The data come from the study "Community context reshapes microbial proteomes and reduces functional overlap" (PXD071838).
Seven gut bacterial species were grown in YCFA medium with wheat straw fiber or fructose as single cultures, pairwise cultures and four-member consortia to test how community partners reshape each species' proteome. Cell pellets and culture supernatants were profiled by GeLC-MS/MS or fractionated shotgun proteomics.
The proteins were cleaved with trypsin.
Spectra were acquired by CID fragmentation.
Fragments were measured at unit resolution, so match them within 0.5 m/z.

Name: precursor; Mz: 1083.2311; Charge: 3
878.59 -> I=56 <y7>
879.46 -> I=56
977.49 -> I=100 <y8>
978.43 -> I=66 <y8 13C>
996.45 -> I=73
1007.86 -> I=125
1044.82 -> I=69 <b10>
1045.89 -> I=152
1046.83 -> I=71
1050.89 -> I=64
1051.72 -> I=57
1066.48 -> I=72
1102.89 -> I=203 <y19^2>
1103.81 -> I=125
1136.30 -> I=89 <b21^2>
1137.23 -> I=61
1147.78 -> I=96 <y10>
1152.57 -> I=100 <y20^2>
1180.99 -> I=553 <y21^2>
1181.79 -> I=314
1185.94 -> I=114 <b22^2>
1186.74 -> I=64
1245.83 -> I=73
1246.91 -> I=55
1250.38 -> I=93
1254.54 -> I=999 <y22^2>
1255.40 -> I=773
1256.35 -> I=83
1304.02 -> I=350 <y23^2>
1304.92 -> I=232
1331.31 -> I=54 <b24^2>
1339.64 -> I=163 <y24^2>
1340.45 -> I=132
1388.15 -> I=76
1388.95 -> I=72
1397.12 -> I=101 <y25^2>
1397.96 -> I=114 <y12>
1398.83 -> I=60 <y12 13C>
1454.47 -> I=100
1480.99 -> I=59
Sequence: IDLNDAVFGVDVNEHLVHLAVVQYLANNR
Match confidence: probable, 90%
PTMs: none; Molecular formula: C145H227N41O44; Error: -2.2 ppm; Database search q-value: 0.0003; Source protein: Large ribosomal subunit protein uL4 (rplD, A0A1M5ZRQ2); Organism: Butyrivibrio fibrisolvens